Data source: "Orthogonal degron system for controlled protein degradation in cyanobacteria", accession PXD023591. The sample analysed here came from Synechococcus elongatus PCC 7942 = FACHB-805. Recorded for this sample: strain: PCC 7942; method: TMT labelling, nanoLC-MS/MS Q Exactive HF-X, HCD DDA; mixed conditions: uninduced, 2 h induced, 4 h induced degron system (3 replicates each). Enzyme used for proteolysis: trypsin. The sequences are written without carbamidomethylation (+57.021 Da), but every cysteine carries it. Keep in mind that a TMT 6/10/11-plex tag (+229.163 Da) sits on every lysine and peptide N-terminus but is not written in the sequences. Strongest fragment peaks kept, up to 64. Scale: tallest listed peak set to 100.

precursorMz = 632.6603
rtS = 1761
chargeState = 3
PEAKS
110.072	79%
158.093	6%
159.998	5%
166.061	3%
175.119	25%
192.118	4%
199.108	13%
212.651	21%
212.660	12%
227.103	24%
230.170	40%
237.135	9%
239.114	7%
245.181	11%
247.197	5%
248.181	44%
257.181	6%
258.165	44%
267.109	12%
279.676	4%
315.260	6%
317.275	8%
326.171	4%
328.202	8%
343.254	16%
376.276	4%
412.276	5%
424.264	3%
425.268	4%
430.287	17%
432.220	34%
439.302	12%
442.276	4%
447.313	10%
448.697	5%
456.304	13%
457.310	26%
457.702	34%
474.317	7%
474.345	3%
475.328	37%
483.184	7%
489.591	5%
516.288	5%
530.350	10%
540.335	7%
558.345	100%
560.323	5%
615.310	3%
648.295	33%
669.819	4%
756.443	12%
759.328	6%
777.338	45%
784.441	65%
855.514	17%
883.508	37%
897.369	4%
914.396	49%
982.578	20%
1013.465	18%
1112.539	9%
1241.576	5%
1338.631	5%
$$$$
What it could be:
1. LSQPEVVHETDQER | confident, 99%
Molecular formula: C77[13C]4H131N22[15N]O29
Monoisotopic mass: 1894.9588 Da
Precursor mass error: +0.2 ppm
Backbone bonds with an ion: 11 of 13
From protein: Large ribosomal subunit protein bL35 (rpmI, Q31NR1)
Residues: 44-57
Observed mass: 1894.959 Da
Residues the ladder does not order: T10-D11, Q12-E13
Assigned peaks: 110.07 [immonium H], 158.09 [y1-NH3], 175.12 [y1], 199.11 [internal PE-CO], 227.10 [internal PE], 230.17 [tag ion], 237.14 [internal VH], 239.11 [internal HE-CO], 267.11 [internal HE], 315.26 [a1], 326.17 [internal PEV], 343.25 [b1], 412.28 [b2-H2O], 430.29 [b2], 432.22 [y3], 448.70 [y7-H2O(2+)], 457.70 [y7(2+)], 483.18 [internal HETD], 530.35 [a3], 540.34 [b3-H2O], 558.35 [b3], 560.32 [b8(2+)], 648.30 [y5], 669.82 [y11(2+)], 756.44 [a5], 759.33 [y6-H2O], 777.34 [y6], 784.44 [b5], 855.51 [a6], 883.51 [b6], 897.37 [y7-NH3], 914.40 [y7], 982.58 [b7], 1013.47 [y8], 1112.54 [y9], 1241.58 [y10], 1338.63 [y11]